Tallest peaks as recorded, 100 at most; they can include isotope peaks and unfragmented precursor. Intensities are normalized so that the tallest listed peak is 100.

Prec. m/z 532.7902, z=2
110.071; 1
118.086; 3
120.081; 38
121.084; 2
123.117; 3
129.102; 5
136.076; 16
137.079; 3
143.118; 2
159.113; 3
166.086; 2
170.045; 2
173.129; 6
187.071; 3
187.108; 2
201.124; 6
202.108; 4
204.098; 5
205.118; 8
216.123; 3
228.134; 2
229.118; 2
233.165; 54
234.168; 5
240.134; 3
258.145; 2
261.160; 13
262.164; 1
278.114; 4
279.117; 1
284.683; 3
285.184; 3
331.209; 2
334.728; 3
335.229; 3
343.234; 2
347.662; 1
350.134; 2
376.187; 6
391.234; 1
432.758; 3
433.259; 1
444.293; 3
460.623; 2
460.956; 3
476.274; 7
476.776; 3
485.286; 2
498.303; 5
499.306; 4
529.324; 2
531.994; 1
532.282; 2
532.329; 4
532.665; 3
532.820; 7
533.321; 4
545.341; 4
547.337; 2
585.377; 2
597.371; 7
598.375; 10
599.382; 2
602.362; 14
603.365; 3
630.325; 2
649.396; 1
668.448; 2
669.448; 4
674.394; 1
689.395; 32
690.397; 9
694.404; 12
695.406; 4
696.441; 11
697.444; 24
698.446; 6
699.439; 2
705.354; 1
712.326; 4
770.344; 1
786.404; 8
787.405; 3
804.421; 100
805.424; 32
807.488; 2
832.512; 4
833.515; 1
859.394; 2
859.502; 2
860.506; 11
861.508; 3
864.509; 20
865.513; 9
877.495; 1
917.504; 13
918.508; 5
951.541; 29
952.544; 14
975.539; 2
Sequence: FLDSGTIRGV (99%)
PTMs: none | Calculated mass: 1063.5662 Da | Matched intensity: 50% | Bonds covered: 8 of 9 | Taxon: Homo sapiens | Order not shown by the fragments: R8-G9
Peak annotations: 118.086 (y1), 120.081 (imm(F)), 121.084 (imm(F) M+1), 201.124 (internal LD-CO), 229.118 (internal LD), 233.165 (a2), 234.168 (a2 M+1), 261.160 (b2), 262.164 (b2 M+1), 331.209 (y3), 376.187 (b3), 444.293 (y4), 545.341 (y5), 602.362 (y6), 603.365 (y6 M+1), 689.395 (y7), 690.397 (y7 M+1), 786.404 (y8-H2O), 787.405 (y8-H2O M+1), 804.421 (y8), 805.424 (y8 M+1), 917.504 (y9), 918.508 (y9 M+1)

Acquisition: Taxon: Homo sapiens. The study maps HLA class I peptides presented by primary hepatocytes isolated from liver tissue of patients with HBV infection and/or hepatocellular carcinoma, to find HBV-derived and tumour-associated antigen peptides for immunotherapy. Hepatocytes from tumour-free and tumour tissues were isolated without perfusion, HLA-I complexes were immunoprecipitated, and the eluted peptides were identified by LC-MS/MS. Experimental condition: extract: HLA-I bound peptides (immunoprecipitation). Digestion protocol: none (no protease). Spectra from Orbitrap Fusion Lumos, fragmentation method HCD.